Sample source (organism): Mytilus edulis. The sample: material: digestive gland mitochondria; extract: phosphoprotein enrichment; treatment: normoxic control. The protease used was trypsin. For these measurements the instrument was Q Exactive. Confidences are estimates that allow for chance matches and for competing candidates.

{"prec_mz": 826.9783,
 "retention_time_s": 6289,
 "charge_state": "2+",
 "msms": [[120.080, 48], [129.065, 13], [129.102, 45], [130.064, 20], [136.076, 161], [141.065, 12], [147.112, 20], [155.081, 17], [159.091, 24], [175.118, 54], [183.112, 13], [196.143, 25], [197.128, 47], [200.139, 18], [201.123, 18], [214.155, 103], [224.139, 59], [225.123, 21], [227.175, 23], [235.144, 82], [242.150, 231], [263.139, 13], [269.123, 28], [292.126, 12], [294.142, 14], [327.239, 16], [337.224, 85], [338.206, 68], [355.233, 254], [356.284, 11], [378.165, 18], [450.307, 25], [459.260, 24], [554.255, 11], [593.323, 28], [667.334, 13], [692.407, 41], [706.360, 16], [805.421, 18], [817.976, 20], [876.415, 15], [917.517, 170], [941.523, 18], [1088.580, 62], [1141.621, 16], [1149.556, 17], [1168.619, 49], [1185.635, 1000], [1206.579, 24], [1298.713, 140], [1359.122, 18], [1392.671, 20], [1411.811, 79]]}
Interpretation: QLLLPGNPQGTFLVR
Est. probability: 99%
Other candidates: -
Share of listed intensity explained: 78%
Precursor neutral mass: 1651.942 Da
What each peak is:
1185.64 → y11
355.23 → b3
242.15 → b2
917.52 → y8
1298.71 → y12
214.16 → a2
337.22 → b3-H2O
1411.81 → y13
338.21 → b3-NH3
1088.58 → y10
224.14 → b2-H2O
175.12 → y1
1168.62 → y11-NH3
120.08 → Imm-F
692.41 → y6
593.32 → y11^2
269.12 → internal PGN
450.31 → b4-H2O
459.26 → y8^2
227.18 → internal LL
225.12 → b2-NH3
817.98 → parent-H2O^2
155.08 → internal PG
327.24 → a3